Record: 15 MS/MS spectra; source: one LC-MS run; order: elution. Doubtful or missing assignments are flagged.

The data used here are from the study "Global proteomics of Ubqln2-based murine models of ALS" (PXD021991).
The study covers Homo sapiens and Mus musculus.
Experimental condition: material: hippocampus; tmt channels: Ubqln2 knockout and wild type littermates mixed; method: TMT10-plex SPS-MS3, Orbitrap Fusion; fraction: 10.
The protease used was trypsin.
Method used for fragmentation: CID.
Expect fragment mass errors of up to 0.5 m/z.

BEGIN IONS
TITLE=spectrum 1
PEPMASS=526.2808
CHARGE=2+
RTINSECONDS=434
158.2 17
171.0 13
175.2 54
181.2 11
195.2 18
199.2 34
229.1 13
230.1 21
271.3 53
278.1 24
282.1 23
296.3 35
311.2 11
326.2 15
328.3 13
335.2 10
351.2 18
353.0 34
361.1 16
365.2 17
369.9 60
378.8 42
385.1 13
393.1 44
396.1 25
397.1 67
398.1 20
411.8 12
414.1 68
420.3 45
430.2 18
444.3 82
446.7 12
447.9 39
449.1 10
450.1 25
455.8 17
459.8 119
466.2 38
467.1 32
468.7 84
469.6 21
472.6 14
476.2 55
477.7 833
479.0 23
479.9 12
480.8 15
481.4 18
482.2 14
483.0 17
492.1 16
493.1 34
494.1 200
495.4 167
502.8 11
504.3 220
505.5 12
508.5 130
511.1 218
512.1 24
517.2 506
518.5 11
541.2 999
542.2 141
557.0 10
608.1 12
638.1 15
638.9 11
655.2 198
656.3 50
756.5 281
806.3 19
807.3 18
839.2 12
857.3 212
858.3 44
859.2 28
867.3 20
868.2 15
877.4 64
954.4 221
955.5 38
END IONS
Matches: no reliable match
Measured neutral mass: 1050.547 Da

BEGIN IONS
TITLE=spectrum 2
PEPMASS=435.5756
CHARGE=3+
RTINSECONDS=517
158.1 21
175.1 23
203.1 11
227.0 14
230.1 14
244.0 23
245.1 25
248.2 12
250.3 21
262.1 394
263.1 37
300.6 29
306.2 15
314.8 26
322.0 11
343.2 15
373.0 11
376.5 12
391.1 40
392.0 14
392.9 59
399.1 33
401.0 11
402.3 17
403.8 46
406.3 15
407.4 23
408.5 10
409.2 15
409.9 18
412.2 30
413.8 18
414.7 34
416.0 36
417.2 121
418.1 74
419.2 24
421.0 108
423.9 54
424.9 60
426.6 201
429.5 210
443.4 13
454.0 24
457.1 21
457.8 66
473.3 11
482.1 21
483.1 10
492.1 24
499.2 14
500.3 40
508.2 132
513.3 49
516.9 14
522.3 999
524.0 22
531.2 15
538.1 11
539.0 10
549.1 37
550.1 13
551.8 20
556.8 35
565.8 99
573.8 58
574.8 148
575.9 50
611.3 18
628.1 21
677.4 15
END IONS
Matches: {"[+229.1629]-LREQGTESR": 0.95}
Modifications: a TMT 6/10/11-plex tag on the N-terminus | Formula: C50[13C]4H94N17[15N]O19 | Measured neutral mass: 1303.705 Da
Ion assignments: 175.1 [y1]; 244.0 [y2-H2O]; 262.1 [y2]; 391.1 [y3]; 392.0 [y3 isotope]; 403.8 [y7(2+)]; 429.5 [precursor-H2O(3+)]; 457.8 [b6(2+)]; 492.1 [y4]; 522.3 [b7(2+)]; 549.1 [y5]; 550.1 [y5 isotope]; 565.8 [b8(2+)]

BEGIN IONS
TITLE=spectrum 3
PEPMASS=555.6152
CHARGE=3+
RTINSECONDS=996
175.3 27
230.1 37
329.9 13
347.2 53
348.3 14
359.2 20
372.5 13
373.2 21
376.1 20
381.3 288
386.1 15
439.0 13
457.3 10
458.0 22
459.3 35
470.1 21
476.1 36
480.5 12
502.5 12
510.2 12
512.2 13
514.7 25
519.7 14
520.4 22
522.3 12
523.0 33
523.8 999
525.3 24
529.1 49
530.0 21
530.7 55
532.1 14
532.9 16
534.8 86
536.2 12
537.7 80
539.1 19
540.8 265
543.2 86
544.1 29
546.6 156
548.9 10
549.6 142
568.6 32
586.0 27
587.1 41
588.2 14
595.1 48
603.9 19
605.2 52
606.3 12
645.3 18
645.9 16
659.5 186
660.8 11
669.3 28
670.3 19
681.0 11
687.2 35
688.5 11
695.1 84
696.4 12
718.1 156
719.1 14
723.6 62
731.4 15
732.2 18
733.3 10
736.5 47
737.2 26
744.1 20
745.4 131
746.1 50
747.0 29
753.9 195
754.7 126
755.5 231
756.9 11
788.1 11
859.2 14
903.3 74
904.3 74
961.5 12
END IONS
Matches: unassigned
Measured neutral mass: 1663.824 Da

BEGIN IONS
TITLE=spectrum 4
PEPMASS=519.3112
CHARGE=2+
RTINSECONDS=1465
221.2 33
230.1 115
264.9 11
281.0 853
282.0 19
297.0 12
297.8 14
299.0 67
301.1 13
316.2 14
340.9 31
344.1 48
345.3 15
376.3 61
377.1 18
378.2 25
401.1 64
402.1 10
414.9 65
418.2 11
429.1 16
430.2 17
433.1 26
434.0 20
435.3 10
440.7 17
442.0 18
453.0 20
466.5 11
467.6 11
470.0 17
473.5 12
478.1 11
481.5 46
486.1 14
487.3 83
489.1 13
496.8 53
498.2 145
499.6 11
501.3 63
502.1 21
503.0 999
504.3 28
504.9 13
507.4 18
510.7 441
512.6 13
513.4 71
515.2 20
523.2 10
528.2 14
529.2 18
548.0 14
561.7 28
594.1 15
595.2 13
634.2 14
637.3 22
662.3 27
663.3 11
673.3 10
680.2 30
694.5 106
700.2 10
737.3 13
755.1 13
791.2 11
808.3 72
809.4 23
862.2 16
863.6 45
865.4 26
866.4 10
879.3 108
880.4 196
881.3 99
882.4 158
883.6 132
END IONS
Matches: none found
Measured neutral mass: 1036.608 Da

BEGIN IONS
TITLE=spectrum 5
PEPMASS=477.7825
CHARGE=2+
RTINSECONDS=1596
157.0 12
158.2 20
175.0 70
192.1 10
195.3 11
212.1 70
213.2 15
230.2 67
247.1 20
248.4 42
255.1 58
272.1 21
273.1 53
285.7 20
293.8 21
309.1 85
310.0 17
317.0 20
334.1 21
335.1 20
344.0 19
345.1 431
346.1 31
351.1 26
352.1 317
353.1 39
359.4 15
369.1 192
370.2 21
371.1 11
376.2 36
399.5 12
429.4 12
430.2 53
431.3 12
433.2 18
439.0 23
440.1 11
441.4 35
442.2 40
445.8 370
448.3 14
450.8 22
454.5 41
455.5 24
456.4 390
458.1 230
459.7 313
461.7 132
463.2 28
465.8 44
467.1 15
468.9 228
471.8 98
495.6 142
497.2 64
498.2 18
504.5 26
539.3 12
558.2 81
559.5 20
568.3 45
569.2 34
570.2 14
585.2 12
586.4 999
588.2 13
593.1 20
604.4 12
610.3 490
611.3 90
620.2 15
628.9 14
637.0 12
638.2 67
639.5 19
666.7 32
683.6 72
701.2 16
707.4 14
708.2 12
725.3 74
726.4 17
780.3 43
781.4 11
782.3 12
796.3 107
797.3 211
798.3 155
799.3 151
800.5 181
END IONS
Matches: unidentified
Measured neutral mass: 953.550 Da

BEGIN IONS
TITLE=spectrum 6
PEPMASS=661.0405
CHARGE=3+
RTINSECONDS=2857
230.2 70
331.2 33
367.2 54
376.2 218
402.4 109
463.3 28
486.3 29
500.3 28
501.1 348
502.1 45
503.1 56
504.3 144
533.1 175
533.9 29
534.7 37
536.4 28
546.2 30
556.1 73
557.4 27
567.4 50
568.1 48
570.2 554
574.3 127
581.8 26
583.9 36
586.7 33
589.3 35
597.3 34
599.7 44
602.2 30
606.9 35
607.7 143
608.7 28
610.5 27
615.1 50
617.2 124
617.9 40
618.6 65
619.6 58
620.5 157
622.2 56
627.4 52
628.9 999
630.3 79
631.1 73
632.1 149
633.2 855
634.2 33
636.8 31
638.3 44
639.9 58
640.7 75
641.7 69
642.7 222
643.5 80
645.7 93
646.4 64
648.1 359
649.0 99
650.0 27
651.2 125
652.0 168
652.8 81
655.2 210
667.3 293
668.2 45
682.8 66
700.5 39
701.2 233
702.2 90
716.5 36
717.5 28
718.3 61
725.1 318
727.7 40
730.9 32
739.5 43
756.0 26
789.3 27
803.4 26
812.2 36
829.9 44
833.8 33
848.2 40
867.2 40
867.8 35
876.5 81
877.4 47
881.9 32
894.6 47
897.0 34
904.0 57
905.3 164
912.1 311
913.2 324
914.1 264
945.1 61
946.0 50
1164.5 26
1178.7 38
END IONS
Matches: {"[+229.1629]-STDDK[+229.1629]EETIQK[+229.1629]": 0.90}
Modifications: a TMT 6/10/11-plex tag on the N-terminus, a TMT 6/10/11-plex tag on K5 and a TMT 6/10/11-plex tag on K11 | Formula: C76[13C]12H148N17[15N]3O30 | Measured neutral mass: 1980.100 Da
Ion assignments: 376.2 [y1]; 504.3 [y2]; 533.1 [b3]; 533.9 [b3 isotope]; 617.2 [y3]; 632.1 [b7(2+)]; 648.1 [b4]; 649.0 [b4 isotope]; 655.2 [precursor-H2O(3+)]; 667.3 [y7(2+)]; 701.2 [y4-NH3]; 702.2 [y4-NH3 isotope]; 718.3 [y4]; 725.1 [y8(2+)]

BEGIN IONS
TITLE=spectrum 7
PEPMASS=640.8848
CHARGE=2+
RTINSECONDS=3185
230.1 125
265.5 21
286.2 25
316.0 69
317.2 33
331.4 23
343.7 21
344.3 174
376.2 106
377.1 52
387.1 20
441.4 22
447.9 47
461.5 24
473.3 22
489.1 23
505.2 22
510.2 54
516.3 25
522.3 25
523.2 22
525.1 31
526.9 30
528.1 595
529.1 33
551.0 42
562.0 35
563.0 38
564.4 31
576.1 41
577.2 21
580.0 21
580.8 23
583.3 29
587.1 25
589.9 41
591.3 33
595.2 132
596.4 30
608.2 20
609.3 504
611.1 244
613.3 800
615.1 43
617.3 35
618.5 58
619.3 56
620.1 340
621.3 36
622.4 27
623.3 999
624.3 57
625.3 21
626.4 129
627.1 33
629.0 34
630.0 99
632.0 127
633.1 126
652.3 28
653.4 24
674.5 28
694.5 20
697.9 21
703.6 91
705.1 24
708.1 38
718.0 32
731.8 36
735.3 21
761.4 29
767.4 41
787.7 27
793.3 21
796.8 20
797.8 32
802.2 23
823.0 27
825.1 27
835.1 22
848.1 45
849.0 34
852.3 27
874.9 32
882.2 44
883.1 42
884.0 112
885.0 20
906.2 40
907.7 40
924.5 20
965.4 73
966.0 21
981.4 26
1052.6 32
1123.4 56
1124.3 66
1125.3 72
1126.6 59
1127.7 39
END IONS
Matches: not identified
Measured neutral mass: 1279.755 Da

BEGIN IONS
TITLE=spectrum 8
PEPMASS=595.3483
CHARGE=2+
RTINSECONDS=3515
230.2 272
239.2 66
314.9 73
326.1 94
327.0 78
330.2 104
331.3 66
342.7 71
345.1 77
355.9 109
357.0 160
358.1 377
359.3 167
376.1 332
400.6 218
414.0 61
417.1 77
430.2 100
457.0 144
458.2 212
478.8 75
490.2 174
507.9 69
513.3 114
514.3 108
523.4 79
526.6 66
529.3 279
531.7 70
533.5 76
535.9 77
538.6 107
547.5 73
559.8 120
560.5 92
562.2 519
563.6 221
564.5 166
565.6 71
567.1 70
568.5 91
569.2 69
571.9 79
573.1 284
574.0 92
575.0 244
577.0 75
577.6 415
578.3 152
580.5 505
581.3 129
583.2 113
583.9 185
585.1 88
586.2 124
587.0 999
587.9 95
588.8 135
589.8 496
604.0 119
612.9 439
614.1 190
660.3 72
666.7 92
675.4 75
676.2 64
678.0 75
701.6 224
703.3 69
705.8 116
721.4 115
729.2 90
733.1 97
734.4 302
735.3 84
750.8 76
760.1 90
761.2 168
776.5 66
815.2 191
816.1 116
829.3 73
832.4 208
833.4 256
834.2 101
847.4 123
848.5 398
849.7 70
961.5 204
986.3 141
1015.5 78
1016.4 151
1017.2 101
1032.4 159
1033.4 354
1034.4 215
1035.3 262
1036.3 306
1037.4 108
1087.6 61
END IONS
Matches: {"[+229.1629]-QVGVFSPAR": 0.75}
Measured neutral mass: 1188.682 Da
Ion assignments: 330.2 [a1]; 358.1 [b1]; 430.2 [y4]; 577.6 [y5]; 586.2 [precursor-H2O(2+)]; 829.3 [b6-H2O]; 832.4 [y8]; 847.4 [b6]; 1015.5 [b8]

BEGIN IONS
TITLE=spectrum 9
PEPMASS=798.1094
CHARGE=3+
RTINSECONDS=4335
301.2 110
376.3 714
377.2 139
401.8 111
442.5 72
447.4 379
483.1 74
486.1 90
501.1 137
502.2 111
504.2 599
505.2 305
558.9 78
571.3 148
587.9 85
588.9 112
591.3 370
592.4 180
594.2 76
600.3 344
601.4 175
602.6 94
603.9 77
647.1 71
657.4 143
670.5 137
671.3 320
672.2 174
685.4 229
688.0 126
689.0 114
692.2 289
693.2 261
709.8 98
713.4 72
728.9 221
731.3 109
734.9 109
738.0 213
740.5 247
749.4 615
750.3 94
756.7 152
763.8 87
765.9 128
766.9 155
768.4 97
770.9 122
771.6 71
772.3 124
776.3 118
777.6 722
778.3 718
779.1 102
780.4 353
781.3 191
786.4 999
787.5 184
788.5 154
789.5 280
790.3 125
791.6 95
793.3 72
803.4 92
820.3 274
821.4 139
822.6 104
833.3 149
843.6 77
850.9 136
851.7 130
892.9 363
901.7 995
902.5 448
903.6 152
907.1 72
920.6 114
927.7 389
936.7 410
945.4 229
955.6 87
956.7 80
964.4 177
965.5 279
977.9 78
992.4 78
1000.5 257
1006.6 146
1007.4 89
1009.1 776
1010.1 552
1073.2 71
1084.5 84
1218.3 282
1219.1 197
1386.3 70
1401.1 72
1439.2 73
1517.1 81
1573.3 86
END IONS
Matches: {"[+229.1629]-ASLVAQPSTSSQSVQTSGAK[+229.1629]": 0.98}
Modifications: a TMT 6/10/11-plex tag on the N-terminus and a TMT 6/10/11-plex tag on K20 | Formula: C95[13C]8H176N26[15N]2O36 | Measured neutral mass: 2391.306 Da
Ion assignments: 301.2 [b1]; 376.3 [y1]; 377.2 [y1 isotope]; 447.4 [y2]; 483.1 [b3-H2O]; 486.1 [y3-H2O]; 501.1 [b3]; 504.2 [y3]; 591.3 [y4]; 592.4 [y4 isotope]; 600.3 [b4]; 601.4 [b4 isotope]; 671.3 [b5]; 672.2 [b5 isotope]; 692.2 [y5]; 803.4 [y6-NH3]; 820.3 [y6]; 821.4 [y6 isotope]; 850.9 [b15(2+)]; 901.7 [b16(2+)]; 945.4 [b17(2+)]; 965.5 [b8-H2O]; 1006.6 [y8]; 1009.1 [b19(2+)]; 1084.5 [b9]

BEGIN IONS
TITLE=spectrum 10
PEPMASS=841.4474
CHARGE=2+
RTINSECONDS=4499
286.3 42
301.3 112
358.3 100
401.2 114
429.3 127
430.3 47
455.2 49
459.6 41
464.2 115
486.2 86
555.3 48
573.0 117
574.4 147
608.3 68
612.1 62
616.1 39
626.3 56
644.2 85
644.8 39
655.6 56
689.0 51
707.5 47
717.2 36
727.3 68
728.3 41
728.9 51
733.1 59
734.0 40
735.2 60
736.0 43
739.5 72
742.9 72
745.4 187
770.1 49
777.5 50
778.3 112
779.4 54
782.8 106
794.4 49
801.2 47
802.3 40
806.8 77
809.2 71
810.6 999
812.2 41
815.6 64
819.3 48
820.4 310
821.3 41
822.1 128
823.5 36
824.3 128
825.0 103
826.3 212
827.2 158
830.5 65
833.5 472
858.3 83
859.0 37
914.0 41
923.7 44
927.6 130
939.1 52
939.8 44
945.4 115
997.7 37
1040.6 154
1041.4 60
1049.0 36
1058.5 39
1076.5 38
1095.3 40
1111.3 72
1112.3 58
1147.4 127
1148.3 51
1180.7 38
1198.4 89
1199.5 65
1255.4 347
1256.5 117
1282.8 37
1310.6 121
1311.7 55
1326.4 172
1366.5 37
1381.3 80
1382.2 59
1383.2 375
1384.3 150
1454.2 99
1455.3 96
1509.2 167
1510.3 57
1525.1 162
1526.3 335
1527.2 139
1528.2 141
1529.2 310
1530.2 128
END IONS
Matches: unknown
Measured neutral mass: 1680.880 Da

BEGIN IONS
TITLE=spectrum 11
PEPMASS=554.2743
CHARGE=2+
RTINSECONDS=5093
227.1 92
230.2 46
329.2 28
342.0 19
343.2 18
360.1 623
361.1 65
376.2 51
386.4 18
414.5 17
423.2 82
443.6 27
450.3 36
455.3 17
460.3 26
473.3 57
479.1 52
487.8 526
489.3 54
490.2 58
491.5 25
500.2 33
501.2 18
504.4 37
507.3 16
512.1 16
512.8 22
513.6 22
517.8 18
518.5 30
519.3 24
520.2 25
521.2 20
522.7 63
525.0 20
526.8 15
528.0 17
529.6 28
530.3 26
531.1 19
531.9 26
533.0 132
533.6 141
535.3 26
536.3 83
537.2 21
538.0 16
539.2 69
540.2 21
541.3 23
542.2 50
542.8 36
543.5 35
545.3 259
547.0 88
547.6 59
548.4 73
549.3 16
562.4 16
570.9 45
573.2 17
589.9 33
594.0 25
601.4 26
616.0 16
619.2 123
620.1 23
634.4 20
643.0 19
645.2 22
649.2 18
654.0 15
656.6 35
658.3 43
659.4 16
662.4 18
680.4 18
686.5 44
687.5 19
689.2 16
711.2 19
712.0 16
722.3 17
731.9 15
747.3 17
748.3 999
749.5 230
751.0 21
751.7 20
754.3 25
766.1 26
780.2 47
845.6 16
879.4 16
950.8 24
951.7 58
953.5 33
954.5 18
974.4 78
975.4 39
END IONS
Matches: not identified
Measured neutral mass: 1106.534 Da

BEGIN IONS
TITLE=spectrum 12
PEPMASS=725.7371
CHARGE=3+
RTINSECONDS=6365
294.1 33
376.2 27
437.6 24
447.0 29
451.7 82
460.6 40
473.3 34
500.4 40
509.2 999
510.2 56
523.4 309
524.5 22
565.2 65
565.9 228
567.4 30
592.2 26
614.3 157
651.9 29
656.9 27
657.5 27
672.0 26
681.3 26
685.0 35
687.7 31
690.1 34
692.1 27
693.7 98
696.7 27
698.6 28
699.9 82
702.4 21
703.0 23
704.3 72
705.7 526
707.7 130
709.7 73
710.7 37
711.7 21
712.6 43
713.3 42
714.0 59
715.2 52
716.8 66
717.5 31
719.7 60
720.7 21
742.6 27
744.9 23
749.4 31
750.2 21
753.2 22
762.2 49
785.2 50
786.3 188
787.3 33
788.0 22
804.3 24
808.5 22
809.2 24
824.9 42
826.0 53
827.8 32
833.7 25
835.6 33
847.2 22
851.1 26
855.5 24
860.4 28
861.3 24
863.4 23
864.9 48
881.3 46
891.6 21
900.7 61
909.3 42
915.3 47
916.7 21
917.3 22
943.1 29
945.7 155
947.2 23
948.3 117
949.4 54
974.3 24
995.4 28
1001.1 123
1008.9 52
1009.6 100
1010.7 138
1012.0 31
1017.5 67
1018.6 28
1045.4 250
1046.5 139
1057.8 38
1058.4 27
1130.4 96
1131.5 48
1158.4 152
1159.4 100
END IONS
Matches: {"[+229.1629]-K[+229.1629]WEDLPPQAQSYVR": 0.90}
Modifications: a TMT 6/10/11-plex tag on the N-terminus and a TMT 6/10/11-plex tag on K1 | Formula: C94[13C]8H157N23[15N]2O27 | Measured neutral mass: 2174.189 Da
Ion assignments: 451.7 [b3(2+)]; 509.2 [b4(2+)]; 523.4 [y9(2+)]; 565.9 [b5(2+)]; 614.3 [b6(2+)]; 786.3 [y13-NH3(2+) or y13-H2O(2+)]; 948.3 [y8]; 949.4 [y8 isotope]; 1001.1 [b13(2+)]; 1017.5 [b4]; 1018.6 [b4 isotope]; 1045.4 [y9]; 1046.5 [y9 isotope]; 1130.4 [b5]; 1131.5 [b5 isotope]; 1158.4 [y10]; 1159.4 [y10 isotope]

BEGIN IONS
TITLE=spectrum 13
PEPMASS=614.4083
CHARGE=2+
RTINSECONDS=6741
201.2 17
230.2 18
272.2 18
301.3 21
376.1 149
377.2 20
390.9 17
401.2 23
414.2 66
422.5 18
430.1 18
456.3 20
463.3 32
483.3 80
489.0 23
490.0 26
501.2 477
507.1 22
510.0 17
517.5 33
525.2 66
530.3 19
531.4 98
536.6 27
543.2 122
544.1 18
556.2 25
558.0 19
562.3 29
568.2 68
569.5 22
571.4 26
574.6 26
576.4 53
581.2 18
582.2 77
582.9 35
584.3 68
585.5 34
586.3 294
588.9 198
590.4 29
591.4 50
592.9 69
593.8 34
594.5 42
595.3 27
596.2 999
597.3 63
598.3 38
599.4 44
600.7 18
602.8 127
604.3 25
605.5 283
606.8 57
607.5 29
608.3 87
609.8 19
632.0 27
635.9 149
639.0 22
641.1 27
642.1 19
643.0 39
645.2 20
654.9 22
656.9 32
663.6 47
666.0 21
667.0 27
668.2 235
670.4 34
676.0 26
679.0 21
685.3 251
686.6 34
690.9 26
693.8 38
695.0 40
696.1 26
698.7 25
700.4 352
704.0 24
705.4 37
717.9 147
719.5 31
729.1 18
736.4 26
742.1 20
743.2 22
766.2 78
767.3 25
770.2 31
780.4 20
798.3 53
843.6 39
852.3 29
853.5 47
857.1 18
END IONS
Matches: unknown
Measured neutral mass: 1226.802 Da

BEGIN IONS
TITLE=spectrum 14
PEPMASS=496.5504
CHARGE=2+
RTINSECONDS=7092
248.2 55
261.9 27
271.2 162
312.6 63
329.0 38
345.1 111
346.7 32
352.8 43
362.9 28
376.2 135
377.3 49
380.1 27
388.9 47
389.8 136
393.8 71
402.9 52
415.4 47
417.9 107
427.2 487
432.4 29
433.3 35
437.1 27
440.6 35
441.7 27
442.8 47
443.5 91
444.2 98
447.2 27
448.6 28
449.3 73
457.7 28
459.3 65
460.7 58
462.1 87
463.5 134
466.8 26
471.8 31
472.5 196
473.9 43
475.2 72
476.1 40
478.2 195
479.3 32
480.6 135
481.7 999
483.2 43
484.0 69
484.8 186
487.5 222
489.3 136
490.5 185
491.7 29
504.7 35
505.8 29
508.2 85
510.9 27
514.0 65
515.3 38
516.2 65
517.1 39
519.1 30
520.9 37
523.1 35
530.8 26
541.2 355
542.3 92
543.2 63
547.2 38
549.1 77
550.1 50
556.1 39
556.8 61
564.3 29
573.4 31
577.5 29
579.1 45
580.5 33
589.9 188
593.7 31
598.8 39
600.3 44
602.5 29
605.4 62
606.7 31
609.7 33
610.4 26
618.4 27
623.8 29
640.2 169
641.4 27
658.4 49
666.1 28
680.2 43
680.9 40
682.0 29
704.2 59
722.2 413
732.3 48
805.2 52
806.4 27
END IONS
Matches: unknown
Measured neutral mass: 991.086 Da

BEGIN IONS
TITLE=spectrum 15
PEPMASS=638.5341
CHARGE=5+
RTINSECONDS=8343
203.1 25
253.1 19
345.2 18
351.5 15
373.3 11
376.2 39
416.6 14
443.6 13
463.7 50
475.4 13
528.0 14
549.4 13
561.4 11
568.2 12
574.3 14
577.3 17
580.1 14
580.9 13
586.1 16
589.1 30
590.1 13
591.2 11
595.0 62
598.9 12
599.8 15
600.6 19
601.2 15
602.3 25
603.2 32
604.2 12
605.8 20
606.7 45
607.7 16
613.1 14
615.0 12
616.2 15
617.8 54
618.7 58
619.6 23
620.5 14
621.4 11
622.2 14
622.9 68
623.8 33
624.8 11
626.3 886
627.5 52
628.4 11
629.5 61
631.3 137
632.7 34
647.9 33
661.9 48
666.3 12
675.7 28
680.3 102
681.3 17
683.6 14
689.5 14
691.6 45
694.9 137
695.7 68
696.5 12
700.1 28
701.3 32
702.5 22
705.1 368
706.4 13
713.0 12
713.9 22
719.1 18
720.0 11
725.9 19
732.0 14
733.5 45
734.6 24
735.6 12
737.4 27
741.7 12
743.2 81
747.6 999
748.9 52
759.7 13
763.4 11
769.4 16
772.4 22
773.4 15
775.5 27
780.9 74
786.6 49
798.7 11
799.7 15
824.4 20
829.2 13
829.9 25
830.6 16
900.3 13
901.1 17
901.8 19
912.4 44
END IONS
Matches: no confident match
Measured neutral mass: 3187.634 Da